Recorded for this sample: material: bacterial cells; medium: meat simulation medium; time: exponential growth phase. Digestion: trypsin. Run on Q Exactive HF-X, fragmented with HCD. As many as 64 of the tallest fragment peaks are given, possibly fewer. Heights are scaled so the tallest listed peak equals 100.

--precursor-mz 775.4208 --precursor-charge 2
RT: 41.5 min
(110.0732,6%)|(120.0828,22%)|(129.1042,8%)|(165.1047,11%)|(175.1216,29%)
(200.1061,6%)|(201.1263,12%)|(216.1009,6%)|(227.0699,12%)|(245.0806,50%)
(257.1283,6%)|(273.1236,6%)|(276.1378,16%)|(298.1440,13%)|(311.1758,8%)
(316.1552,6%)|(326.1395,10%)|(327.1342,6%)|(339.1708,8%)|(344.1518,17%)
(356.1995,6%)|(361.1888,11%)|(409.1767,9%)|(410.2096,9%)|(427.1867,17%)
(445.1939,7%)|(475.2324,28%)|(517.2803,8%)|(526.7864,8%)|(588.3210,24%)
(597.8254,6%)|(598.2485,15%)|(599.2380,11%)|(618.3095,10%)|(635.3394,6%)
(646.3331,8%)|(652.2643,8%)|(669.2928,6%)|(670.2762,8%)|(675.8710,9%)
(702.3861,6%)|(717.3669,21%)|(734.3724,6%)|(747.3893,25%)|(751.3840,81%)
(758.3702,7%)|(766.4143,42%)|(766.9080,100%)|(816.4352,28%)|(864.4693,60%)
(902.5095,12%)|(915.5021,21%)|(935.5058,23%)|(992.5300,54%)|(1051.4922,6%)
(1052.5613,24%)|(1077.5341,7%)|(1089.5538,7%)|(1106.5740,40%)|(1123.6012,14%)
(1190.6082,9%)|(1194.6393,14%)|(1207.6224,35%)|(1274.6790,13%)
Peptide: QAGVAAHVVAEINDR [0.99]
Modifications: none
Explained intensity: 39%
Bonds covered: 10 of 14
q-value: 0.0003
Measured neutral mass: 1548.827 Da
Ions assigned: 110.0732 = Imm-H, 175.1216 = y_1, 200.1061 = b_2, 257.1283 = b_3, 273.1236 = y_2-NH3, 339.1708 = b_4-NH3, 356.1995 = b_4, 410.2096 = b_5-NH3, 517.2803 = y_4, 526.7864 = y_9++, 597.8254 = y_11++, 618.3095 = b_7-NH3, 635.3394 = b_7, 675.8710 = y_13++, 702.3861 = y_14-H2O++, 717.3669 = y_6, 766.4143 = precursor-H2O++, 766.9080 = precursor-NH3++, 816.4352 = y_7, 915.5021 = y_8, 1052.5613 = y_9, 1106.5740 = y_10-NH3, 1123.6012 = y_10, 1194.6393 = y_11
Looks chimeric with: EDVTNGAIYINGER, 2+, precursor 775.88. Ions: 245.0806 = b_2, 344.1518 = b_3, 361.1888 = y_3, 475.2324 = y_4, 588.3210 = y_5, 751.3840 = y_6, 864.4693 = y_7, 935.5058 = y_8, 992.5300 = y_9, 1207.6224 = y_11